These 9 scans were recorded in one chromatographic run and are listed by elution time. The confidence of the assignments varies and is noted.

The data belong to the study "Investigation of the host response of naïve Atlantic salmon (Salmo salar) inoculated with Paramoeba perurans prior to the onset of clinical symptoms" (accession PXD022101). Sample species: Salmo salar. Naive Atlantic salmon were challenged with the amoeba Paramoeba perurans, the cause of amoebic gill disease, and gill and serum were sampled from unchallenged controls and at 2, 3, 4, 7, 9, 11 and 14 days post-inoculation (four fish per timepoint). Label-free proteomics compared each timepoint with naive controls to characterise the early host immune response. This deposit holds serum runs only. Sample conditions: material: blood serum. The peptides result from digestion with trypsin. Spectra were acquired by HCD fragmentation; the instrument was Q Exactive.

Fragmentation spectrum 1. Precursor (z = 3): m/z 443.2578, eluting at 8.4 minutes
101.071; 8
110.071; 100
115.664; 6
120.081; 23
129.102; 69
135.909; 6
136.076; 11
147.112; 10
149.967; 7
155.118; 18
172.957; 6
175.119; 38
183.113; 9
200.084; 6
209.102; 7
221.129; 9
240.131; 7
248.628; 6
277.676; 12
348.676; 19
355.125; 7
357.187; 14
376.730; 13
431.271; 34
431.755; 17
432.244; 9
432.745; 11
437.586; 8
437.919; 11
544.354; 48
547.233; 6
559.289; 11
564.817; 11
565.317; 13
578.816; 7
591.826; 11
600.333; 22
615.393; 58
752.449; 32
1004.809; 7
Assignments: 175.119: y_1 +R | 431.271: y_3 +AK[+57.0215] | 544.354: y_4 +I | 615.393: y_5 +A | 752.449: y_6 +H | 376.730: y_6++ | 564.817: y_9++ +TFQ | 600.333: y_10++ +A | 357.187: b_6++ | 432.244: y_7-NH3++ | 591.826: y_10-NH3++ | 183.113: b_2-NH3 | 559.289: b_5-NH3 | 348.676: b_6-NH3++ | 437.586: parent-NH3+++ | 209.102: int. HA | 101.071: immonium Q | 110.071: immonium H | 120.081: immonium F | 437.919: parent-NH3+++ M+1 | 565.317: y_9++ M+1
Rank 1: KATFQHAIAK[+57.0215]R
ID confidence: medium, 75%
Alternatives: none
Precursor neutral mass: 1326.752 Da

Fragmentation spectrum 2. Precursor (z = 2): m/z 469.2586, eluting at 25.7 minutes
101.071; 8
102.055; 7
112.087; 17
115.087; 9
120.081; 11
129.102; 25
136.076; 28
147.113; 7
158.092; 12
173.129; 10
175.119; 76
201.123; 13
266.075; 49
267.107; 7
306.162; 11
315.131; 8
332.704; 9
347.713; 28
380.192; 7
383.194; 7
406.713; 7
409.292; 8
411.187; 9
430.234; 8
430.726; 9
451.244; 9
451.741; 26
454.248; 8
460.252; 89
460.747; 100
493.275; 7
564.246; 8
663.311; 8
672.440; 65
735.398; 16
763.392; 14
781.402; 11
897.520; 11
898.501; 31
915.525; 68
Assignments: none made
Rank 1: no reliable match
Precursor neutral mass: 936.503 Da

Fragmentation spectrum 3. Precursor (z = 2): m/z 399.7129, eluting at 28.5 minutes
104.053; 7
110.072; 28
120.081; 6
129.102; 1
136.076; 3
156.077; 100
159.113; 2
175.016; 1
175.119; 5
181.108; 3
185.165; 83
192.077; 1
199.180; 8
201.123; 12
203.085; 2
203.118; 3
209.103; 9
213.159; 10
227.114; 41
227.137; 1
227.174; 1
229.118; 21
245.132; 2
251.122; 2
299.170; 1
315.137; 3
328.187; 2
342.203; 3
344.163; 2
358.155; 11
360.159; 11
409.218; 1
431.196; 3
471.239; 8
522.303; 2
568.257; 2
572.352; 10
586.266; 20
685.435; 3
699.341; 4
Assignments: 156.077: y_1 +H | 227.114: y_2 +A | 358.155: y_3 +M | 471.239: y_4 +L | 586.266: y_5 +D | 213.159: b_2 +VI | 328.187: b_3 +D | 209.103: y_2-H2O | 568.257: y_5-H2O | 185.165: a_2 | 201.123: int. ID-CO | 203.085: int. MA | 229.118: int. ID | 245.132: int. LM | 342.203: int. IDL | 360.159: int. DLM | 431.196: int. DLMA | 104.053: immonium M | 110.072: immonium H
Rank 1: VIDLMAH
ID confidence: high, 99%
Alternatives: none
Modifications: none; Precursor neutral mass: 797.411 Da

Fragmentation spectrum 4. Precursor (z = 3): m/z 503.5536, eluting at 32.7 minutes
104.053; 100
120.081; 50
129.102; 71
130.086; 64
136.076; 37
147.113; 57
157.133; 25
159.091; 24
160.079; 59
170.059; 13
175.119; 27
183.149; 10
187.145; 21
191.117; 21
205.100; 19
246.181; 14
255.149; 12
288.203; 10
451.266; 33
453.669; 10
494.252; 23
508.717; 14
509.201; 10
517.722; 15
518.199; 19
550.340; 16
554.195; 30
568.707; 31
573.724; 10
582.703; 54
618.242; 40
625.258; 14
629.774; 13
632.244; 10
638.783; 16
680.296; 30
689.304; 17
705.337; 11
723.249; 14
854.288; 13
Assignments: 147.113: y_1 +K | 246.181: y_2 +V | 517.722: y_9++ | 638.783: y_11++ +IE | 689.304: y_12++ +T | 129.102: y_1-H2O | 130.086: y_1-NH3 | 508.717: y_9-H2O++ | 509.201: y_9-NH3++ | 573.724: y_10-NH3++ | 629.774: y_11-H2O++ | 680.296: y_12-H2O++ | 205.100: a_2 | 104.053: immonium M | 136.076: immonium Y
Rank 1: MTIEGQMYDGVVK plus a calcium ion in place of two protons (+37.947 Da), site not determined
ID confidence: low, 40%
Alternatives: none
Precursor neutral mass: 1507.639 Da

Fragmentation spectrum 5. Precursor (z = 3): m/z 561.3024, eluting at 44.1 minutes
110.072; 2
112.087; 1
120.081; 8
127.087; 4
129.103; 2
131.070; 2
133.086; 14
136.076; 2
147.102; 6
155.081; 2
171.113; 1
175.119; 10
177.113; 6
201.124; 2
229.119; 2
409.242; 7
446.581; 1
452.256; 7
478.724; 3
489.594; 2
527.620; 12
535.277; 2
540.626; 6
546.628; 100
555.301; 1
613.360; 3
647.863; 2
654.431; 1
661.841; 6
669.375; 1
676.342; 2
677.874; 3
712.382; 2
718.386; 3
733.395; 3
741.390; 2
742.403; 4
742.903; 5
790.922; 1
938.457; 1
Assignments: 175.119: y_1 +R | 654.431: y_6 | 677.874: y_12++ | 452.256: y_12+++ | 742.403: y_13++ +E | 790.922: y_14++ +P | 527.620: y_14+++ | 733.395: y_13-H2O++ | 171.113: a_2 | 555.301: parent-H2O+++ | 110.072: immonium H | 112.087: immonium R-NH3 | 742.903: y_13++ M+1
Rank 1: TPEELHLGILGPVIR with a calcium ion in place of two protons (+37.947 Da); the site is not settled
ID confidence: low, 40%
Alternatives: none
Precursor neutral mass: 1680.885 Da

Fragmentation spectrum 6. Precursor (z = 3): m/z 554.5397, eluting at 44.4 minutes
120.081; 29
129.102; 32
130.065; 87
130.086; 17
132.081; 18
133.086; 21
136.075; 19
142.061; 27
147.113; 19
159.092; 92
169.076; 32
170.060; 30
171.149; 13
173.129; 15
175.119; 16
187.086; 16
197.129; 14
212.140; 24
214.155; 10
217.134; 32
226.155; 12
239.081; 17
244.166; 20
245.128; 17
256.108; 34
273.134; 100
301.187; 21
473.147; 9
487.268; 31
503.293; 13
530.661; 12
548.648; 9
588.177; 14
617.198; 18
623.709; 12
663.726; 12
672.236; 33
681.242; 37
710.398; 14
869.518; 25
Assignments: 147.113: y_1 +K | 244.166: y_2 +P | 301.187: y_3 +G | 487.268: y_4 +W | 681.242: y_11++ | 129.102: y_1-H2O | 130.086: y_1-NH3 | 226.155: y_2-H2O | 623.709: y_10-H2O++ | 672.236: y_11-H2O++ | 273.134: a_2 | 217.134: int. PF-CO | 245.128: int. PF | 120.081: immonium F | 159.092: immonium W
Rank 1: NWPFC[+57.0215]SDDDWGPK + a calcium ion in place of two protons (+37.947 Da) (site open)
ID confidence: low, 40%
Alternatives: none
Precursor neutral mass: 1660.597 Da

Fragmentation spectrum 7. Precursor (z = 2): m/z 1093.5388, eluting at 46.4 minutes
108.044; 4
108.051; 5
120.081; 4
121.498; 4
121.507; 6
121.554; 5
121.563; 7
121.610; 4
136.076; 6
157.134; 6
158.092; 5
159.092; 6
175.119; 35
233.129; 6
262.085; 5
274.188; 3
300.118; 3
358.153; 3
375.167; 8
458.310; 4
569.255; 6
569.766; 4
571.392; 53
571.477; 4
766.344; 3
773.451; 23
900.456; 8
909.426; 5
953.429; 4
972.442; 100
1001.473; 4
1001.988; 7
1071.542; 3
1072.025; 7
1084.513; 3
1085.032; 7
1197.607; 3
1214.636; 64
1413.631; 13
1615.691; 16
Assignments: 175.119: y_1 +R | 274.188: y_2 +V | 458.310: y_4 +AL | 571.392: y_5 +I | 773.451: y_7 +SD | 1214.636: y_12 | 1001.473: y_18++ | 972.442: b_8 | 1413.631: b_13 | 1615.691: b_15 +SD | 158.092: y_1-NH3 | 1197.607: y_12-NH3 | 157.134: a_2 | 1085.032: parent-NH3++ | 375.167: int. PYN | 136.076: immonium Y
Rank 1: AIPYNLYDPATGDSDIALVR + a sodium ion in place of a proton (+21.982 Da) (site open)
ID confidence: low, 40%
Alternatives: none
Precursor neutral mass: 2185.063 Da

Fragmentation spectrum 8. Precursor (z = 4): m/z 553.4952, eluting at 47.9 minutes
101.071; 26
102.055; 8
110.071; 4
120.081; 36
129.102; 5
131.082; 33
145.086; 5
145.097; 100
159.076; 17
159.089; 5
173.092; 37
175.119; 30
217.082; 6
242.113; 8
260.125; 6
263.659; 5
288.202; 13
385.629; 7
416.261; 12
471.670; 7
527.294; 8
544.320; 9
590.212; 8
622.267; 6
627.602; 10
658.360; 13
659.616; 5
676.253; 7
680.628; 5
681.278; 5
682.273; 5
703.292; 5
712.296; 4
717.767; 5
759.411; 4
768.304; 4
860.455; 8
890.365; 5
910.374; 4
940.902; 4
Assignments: 175.119: y_1 +R | 288.202: y_2 +I | 416.261: y_3 +Q | 544.320: y_4 +Q | 658.360: y_5 +N | 759.411: y_6 +T | 860.455: y_7 +T | 940.902: y_15++ | 173.092: b_2 +TA | 260.125: b_3 +S | 527.294: y_4-NH3 | 703.292: y_11-NH3++ | 242.113: b_3-H2O | 145.097: a_2 | 131.082: int. AS-CO | 159.076: int. AS | 217.082: int. TD | 101.071: immonium Q | 102.055: immonium E | 120.081: immonium F
Rank 1: TASATDIEDFFDTTNQQIR, carrying a potassium ion in place of a proton (+37.956 Da) at an undetermined site
ID confidence: fairly high, 90%
Alternatives: none
Precursor neutral mass: 2209.952 Da

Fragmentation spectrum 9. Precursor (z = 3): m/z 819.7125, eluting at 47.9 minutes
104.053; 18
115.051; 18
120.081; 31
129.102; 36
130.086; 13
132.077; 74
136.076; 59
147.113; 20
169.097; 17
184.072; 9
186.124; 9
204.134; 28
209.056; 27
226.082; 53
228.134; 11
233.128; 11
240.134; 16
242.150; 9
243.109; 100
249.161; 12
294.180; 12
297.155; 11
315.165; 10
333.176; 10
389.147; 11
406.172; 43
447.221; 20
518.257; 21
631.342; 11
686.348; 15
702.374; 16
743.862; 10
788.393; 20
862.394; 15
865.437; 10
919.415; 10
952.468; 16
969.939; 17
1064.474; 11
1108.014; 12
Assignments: none made
Rank 1: not identified
Precursor neutral mass: 2456.116 Da